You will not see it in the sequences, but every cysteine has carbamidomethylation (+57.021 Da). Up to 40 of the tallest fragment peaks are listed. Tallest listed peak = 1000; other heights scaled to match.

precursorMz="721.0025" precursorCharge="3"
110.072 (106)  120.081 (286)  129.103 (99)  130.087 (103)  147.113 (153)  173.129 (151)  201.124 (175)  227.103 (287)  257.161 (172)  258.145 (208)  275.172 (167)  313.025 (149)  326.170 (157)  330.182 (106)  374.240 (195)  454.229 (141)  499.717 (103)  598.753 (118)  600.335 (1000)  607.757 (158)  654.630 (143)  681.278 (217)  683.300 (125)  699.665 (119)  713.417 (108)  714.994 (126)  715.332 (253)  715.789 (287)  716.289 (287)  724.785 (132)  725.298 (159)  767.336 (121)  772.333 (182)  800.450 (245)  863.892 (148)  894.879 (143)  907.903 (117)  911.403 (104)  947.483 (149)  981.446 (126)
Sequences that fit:
#1 LSFSHSDHSSEM[Oxidation]SLPEVQK (confidence 0.99)
Modifications: oxidation on M12 | Calculated mass: 2159.9793 Da | Protein match: Spermatogenesis-associated serine-rich protein 1 (SPATS1, Q496A3) | Location: 105-123 | Protein's organism: Homo sapiens | Order taken from the database: L1-S2, F3-S4, H5-H8, S10-E11, P15-E16
What each peak is:
m/z 600.335: y_5
m/z 716.289: b_13-18^2+ iso1
m/z 227.103: int PE
m/z 715.789: b_13-18^2+
m/z 120.081: Imm-F
m/z 715.332: p-17^3+
m/z 800.450: y_7
m/z 681.278: b_12^2+
m/z 258.145: y_2-17
m/z 374.240: y_3
m/z 772.333: b_14-18^2+
m/z 201.124: b_2
m/z 257.161: y_2-18
m/z 275.172: y_2
m/z 607.757: b_11^2+
m/z 326.170: int PEV
m/z 147.113: y_1
m/z 173.129: a_2
m/z 947.483: y_8
m/z 863.892: y_15^2+
m/z 454.229: int PEVQ
m/z 724.785: b_13^2+
m/z 714.994: p-18^3+
m/z 699.665: p-64^3+
m/z 598.753: b_11-18^2+
m/z 713.417: y_6
m/z 110.072: Imm-H
m/z 330.182: b_3-18
m/z 911.403: b_8
m/z 499.717: b_9^2+
m/z 130.087: y_1-17
m/z 129.103: y_1-18

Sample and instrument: Derived from Homo sapiens. Digestion of the proteins employed trypsin. Fragmentation method: HCD.